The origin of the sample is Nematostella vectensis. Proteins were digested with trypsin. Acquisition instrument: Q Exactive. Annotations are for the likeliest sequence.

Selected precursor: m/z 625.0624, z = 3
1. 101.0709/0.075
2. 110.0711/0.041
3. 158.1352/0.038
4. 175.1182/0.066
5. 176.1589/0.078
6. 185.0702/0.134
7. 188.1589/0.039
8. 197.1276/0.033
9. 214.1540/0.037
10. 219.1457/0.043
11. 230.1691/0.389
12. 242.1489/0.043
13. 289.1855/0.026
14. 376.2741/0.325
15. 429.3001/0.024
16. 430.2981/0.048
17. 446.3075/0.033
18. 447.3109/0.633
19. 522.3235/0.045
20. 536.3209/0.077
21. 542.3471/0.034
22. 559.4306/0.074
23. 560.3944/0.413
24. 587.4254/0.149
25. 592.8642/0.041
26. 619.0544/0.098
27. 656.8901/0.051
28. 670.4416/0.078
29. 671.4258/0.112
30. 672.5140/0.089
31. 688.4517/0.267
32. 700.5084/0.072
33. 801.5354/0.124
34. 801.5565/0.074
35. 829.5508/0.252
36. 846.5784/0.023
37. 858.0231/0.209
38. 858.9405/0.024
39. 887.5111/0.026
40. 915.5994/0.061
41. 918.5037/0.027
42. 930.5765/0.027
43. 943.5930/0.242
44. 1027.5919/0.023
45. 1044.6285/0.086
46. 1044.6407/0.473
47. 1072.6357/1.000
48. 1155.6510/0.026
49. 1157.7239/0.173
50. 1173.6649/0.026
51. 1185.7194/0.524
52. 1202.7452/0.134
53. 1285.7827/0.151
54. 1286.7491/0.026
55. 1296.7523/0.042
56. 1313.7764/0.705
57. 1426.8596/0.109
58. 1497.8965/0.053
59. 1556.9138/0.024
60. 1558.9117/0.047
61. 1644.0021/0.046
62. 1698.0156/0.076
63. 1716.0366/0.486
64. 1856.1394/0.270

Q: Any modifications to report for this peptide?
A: Yes. Modification entry: a TMT 6/10/11-plex tag on the N-terminus, a TMT 6/10/11-plex tag on K1 and a TMT 6/10/11-plex tag on K10.

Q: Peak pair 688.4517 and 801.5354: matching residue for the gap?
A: The gap amounts to 113.0837; the matching residue is leucine or isoleucine (L/I) at residue mass 113.0841.

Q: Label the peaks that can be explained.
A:
| m/z | ion |
|---|---|
| 1072.6357 | b5+ |
| 1313.7764 | b7+ |
| 447.3109 | y2+ |
| 1185.7194 | b6+ |
| 1044.6407 | a5+ |
| 560.3944 | y3+ |
| 230.1691 | tag ion |
| 376.2741 | y1+ |
| 688.4517 | y4+ |
| 829.5508 | b3+ |
| 943.5930 | b4+ |
| 1157.7239 | a6+ |
| 1285.7827 | a7+ |
| 587.4254 | b1+ |
| 801.5354 | y5+ |
| 671.4258 | y4-NH3+ |
| 1426.8596 | b8+ |
| 619.0544 | parent-H2O+++ |
| 672.5140 | a2+ |
| 1044.6285 | y7+ |
| 670.4416 | y4-H2O+ |
| 101.0709 | immonium Q |
| 559.4306 | a1+ |
| 801.5565 | a3+ |
| 700.5084 | b2+ |
| 915.5994 | a4+ |
| 1497.8965 | b9+ |
| 242.1489 | internal LQ |
| 1296.7523 | b7-NH3+ |
| 214.1540 | internal LQ-CO |
| 930.5765 | y6+ |
| 1286.7491 | y9+ |
| 1173.6649 | y8+ |
| 1155.6510 | y8-H2O+ |
| 429.3001 | y2-H2O+ |
| 1027.5919 | y7-NH3+ |

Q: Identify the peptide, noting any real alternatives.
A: (+229.16)-K(+229.16)IENELQIAK(+229.16) - 0.99

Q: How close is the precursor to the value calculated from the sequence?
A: The calculated value is m/z 625.0624, and the resulting error is 0.0 ppm.